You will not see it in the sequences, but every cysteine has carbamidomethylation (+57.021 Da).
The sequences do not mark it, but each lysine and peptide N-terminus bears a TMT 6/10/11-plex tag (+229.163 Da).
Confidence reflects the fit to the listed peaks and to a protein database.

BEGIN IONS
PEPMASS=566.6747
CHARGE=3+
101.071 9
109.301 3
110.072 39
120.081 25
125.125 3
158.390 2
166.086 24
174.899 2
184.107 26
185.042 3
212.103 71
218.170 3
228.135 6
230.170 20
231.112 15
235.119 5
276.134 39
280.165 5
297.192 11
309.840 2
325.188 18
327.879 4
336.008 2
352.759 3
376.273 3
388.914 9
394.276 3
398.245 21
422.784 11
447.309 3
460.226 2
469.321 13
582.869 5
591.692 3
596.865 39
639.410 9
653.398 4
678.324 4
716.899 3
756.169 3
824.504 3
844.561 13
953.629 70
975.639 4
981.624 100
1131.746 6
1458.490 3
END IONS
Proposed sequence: KLSGHPNIVQF
Assignment confidence: confident, 99%
Molecular formula: C73[13C]8H130N18[15N]2O19 | Calculated monoisotopic mass: 1697.0030 Da | Precursor mass error: -0.4 ppm | Matched intensity: 61% | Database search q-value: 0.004 | Peptide ends: one end was not made by the enzyme
Ions assigned:
101.07 → immonium Q
110.07 → immonium H
120.08 → immonium F
166.09 → y1
230.17 → whole tag
276.13 → y2-H2O
325.19 → internal-PNI
394.28 → b3^2
422.78 → b4^2
596.87 → b7^2
653.40 → b8^2
844.56 → b4
953.63 → a5
981.62 → b5

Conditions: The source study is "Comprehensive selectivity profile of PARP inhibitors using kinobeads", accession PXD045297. Sampled organism(s): Homo sapiens. Conditions of this sample: material: lysate mix of HEK293, K-562, HepG2 cells and placenta; method: kinobeads pull-down, TMT labelled. Protease: trypsin.